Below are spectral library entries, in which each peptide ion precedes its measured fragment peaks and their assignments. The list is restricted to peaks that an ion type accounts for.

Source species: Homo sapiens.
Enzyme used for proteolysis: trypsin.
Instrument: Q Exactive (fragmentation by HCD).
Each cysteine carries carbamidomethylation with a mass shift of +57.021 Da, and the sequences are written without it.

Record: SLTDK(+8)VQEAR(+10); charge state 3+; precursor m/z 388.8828
101.071 3 Q immonium
102.055 3 E immonium
173.128 100 a(2)
185.127 12 y(1)
187.143 7 internal LT-CO
189.087 4 internal TD-CO
201.123 10 b(2)
215.138 2 internal LT
217.081 4 internal TD
228.134 2 internal VQ
252.142 6 internal DK(+8)
256.163 22 y(2)
335.179 3 internal TDK(+8)-H2O
351.212 2 internal DK(+8)V
353.188 3 internal TDK(+8)
365.715 3 y(6)-H2O^2
374.724 13 y(6)^2
385.205 8 y(3)
423.230 2 y(7)-H2O^2
432.237 5 y(7)^2
452.258 5 internal TDK(+8)V
473.754 3 y(8)-H2O^2
482.760 8 y(8)^2
495.248 5 y(4)-H2O
496.238 5 y(4)-NH3
513.264 35 y(4)
612.331 37 y(5)
748.440 10 y(6)
863.464 3 y(7)
Assignment confidence: very strong

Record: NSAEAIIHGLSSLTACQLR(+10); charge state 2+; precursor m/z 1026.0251
101.071 17 Q immonium
102.055 7 E immonium
110.072 100 H immonium
185.127 26 y(1)
201.087 7 internal AE
201.124 13 internal LS
202.082 23 b(2)
242.151 19 internal QL
272.124 7 internal AEA
273.120 16 b(3)
308.172 12 internal IHG
359.157 13 internal SAEA
402.164 20 b(4)
455.191 13 b(5)-H2O
456.177 16 b(5)-NH3
473.198 69 b(5)
568.275 13 b(6)-H2O
569.252 21 b(6)-NH3
586.282 44 b(6)
676.851 34 y(12)^2
836.424 19 b(8)
871.462 7 y(7)
958.494 14 y(8)
1017.016 16 parent-H2O^2
1017.518 45 parent-NH3^2
1045.536 28 y(9)
1158.609 16 y(10)
1215.638 84 y(11)
1352.698 79 y(12)
1465.780 34 b(15)
Assignment confidence: strong

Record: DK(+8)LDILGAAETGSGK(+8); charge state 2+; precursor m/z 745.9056
137.116 100 y(1)-H2O
155.127 14 y(1)
212.148 14 y(2)
234.133 57 b(2)-H2O
235.118 10 b(2)-NH3
252.143 43 b(2)
299.179 13 y(3)
347.216 35 b(3)-H2O
356.201 24 y(4)
365.227 39 b(3)
457.250 51 y(5)
462.241 11 b(4)-H2O
478.308 11 internal K(+8)LDI
480.254 49 b(4)
565.345 12 a(5)
568.282 8 y(6)-H2O
586.291 17 y(6)
593.338 27 b(5)
657.329 27 y(7)
706.419 8 b(6)
767.381 9 y(9)-H2O
785.386 100 y(9)
898.471 67 y(10)
1011.557 26 y(11)
1126.581 35 y(12)
1239.664 23 y(13)
Assignment confidence: very strong